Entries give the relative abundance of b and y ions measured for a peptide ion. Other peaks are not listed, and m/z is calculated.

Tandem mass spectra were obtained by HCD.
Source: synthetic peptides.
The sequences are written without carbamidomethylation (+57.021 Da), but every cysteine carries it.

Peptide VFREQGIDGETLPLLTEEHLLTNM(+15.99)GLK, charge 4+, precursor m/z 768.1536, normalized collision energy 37
m/z 147.113 intensiteit 42.8 y1
m/z 247.144 intensiteit 6.6 b2
m/z 260.197 intensiteit 15.4 y2
m/z 317.218 intensiteit 19.8 y3
m/z 403.245 intensiteit 16.5 b3
m/z 464.254 intensiteit 6.6 y4
m/z 473.243 intensiteit 6.6 b8^2
m/z 501.754 intensiteit 6.6 b9^2
m/z 521.789 intensiteit 8.8 y9^2
m/z 532.288 intensiteit 16.5 b4
m/z 575.647 intensiteit 4.4 y15^3
m/z 578.297 intensiteit 19.8 y5
m/z 586.311 intensiteit 5.5 y10^2
m/z 616.799 intensiteit 7.7 b11^2
m/z 650.832 intensiteit 16.5 y11^2
m/z 660.346 intensiteit 43.9 b5
m/z 679.344 intensiteit 40.6 y6
m/z 701.356 intensiteit 38.5 y12^2
m/z 717.368 intensiteit 96.7 b6
m/z 757.898 intensiteit 37.4 y13^2
m/z 792.428 intensiteit 64.8 y7
m/z 814.440 intensiteit 24.2 y14^2
m/z 830.452 intensiteit 73.6 b7
m/z 862.966 intensiteit 79.1 y15^2
m/z 905.512 intensiteit 47.2 y8
m/z 945.479 intensiteit 100.0 b8
m/z 1002.500 intensiteit 53.9 b9
m/z 1042.571 intensiteit 26.4 y9
m/z 1131.543 intensiteit 52.7 b10
m/z 1232.591 intensiteit 37.4 b11
m/z 1300.657 intensiteit 19.8 y11
m/z 1345.675 intensiteit 8.8 b12
m/z 1401.704 intensiteit 18.7 y12

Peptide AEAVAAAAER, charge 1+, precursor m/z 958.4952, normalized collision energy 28
m/z 175.119 intensiteit 89.0 y1
m/z 201.087 intensiteit 4.0 b2
m/z 272.124 intensiteit 17.0 b3
m/z 304.162 intensiteit 5.0 y2
m/z 371.193 intensiteit 11.0 b4
m/z 375.199 intensiteit 8.0 y3
m/z 442.230 intensiteit 20.0 b5
m/z 446.236 intensiteit 7.0 y4
m/z 513.267 intensiteit 36.0 b6
m/z 517.273 intensiteit 8.0 y5
m/z 584.304 intensiteit 38.0 b7
m/z 588.310 intensiteit 6.0 y6
m/z 655.341 intensiteit 20.0 b8
m/z 687.378 intensiteit 5.0 y7
m/z 758.416 intensiteit 100.0 y8
m/z 784.384 intensiteit 9.0 b9

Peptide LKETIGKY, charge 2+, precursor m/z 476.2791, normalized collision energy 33
m/z 182.081 intensiteit 48.4 y1
m/z 242.186 intensiteit 42.1 b2
m/z 310.176 intensiteit 34.7 y2
m/z 367.198 intensiteit 65.3 y3
m/z 371.229 intensiteit 26.3 b3
m/z 385.742 intensiteit 3.2 b7^2
m/z 419.737 intensiteit 57.9 y7^2
m/z 472.277 intensiteit 15.8 b4
m/z 480.282 intensiteit 23.2 y4
m/z 581.329 intensiteit 38.9 y5
m/z 585.361 intensiteit 8.4 b5
m/z 642.382 intensiteit 5.3 b6
m/z 710.372 intensiteit 100.0 y6
m/z 770.477 intensiteit 8.4 b7
m/z 838.467 intensiteit 31.6 y7

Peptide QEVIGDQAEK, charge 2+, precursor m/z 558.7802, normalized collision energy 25
m/z 147.113 intensiteit 5.0 y1
m/z 258.108 intensiteit 18.0 b2
m/z 276.155 intensiteit 3.0 y2
m/z 347.193 intensiteit 4.0 y3
m/z 357.177 intensiteit 14.0 b3
m/z 380.695 intensiteit 13.0 y7^2
m/z 430.230 intensiteit 5.0 y8^2
m/z 470.261 intensiteit 3.0 b4
m/z 475.251 intensiteit 9.0 y4
m/z 590.278 intensiteit 7.0 y5
m/z 647.299 intensiteit 100.0 y6
m/z 760.384 intensiteit 45.0 y7
m/z 859.452 intensiteit 28.0 y8
m/z 970.448 intensiteit 1.0 b9
m/z 988.495 intensiteit 3.0 y9

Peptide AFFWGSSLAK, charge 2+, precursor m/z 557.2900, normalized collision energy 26
m/z 147.113 intensiteit 3.0 y1
m/z 218.150 intensiteit 3.0 y2
m/z 219.113 intensiteit 59.0 b2
m/z 331.234 intensiteit 2.0 y3
m/z 366.181 intensiteit 25.0 b3
m/z 374.703 intensiteit 2.0 y7^2
m/z 418.266 intensiteit 3.0 y4
m/z 448.237 intensiteit 61.0 y8^2
m/z 505.298 intensiteit 6.0 y5
m/z 521.771 intensiteit 6.0 y9^2
m/z 552.261 intensiteit 5.0 b4
m/z 562.320 intensiteit 87.0 y6
m/z 609.282 intensiteit 1.0 b5
m/z 748.399 intensiteit 97.0 y7
m/z 895.467 intensiteit 100.0 y8
m/z 1042.536 intensiteit 2.0 y9